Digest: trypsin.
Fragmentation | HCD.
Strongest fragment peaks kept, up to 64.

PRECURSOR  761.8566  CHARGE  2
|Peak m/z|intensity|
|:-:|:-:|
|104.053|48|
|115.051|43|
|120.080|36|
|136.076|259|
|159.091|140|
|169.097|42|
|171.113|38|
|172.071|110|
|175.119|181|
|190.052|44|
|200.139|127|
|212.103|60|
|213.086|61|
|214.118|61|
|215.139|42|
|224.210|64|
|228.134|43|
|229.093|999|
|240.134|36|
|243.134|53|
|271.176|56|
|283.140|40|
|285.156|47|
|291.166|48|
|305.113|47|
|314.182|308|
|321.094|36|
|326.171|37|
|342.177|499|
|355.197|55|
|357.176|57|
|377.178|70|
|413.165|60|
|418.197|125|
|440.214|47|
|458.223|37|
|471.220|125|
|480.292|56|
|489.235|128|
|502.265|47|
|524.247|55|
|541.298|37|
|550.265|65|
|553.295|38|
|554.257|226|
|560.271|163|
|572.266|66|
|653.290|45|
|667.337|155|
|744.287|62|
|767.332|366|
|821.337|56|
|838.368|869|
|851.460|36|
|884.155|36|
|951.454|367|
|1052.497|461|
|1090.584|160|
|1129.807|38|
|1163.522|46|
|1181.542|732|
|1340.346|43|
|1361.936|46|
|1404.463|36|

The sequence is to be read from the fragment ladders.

Given a precursor m/z of 761.8566 and a charge of 2+, the neutral mass equals 1521.699 Da.

y series, read from the C-terminus, starting from water plus a proton (19.018):
y1 175.119: +156.101 = R
y3 377.178: +202.059 = possibly A + M, or D + S
y4 524.247: +147.069 = F
y5 653.290: +129.043 = E
y6 767.332: +114.042 = N
y7 838.368: +71.036 = A
y8 951.454: +113.086 = L/I
y9 1052.497: +101.043 = T
y10 1181.542: +129.045 = E
Last y -> MH+ (whole peptide): 341.16 = residues left unassigned

From the N-terminus, the b series, with one proton (1.007) as its origin:
b? 115.051: +114.044 = possibly N, or G + G
b? 172.071: +57.020 = G
b? 229.093: +57.022 = G
b? 342.177: +113.084 = L/I
b? 471.220: +129.043 = E
b? 572.266: +101.046 = T

Together the steps give [114.044]GGLETLANEF[202.059]R, with each open stretch written as its mass. Read L as L or I.

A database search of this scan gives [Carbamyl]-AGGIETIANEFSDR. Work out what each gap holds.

Gap 114.044 -> [Carbamyl]-A (114.043)
Gap 202.059 -> SD (202.059)
The whole peptide comes to 1521.706 Da, against 1521.699 measured.

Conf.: very strong, 99%
What each peak is: 175.119 y(1)+ +R, 377.178 y(3)+ +SD, 524.247 y(4)+ +F, 653.290 y(5)+ +E, 767.332 y(6)+ +N, 838.368 y(7)+ +A, 951.454 y(8)+ +I, 1052.497 y(9)+ +T, 1181.542 y(10)+ +E, 115.051 b(1)+ +[Carbamyl]-A, 172.071 b(2)+ +G, 229.093 b(3)+ +G, 342.177 b(4)+ +I, 471.220 b(5)+ +E, 572.266 b(6)+ +T, 821.337 y(7)-NH3+, 1163.522 y(10)-H2O+, 554.257 b(6)-H2O+, 667.337 b(7)-H2O+, 314.182 a(4)+, 171.113 int. GI, 215.139 int. TI, 228.134 int. GGI, 243.134 int. IE, 357.176 int. GGIE, 120.080 immonium F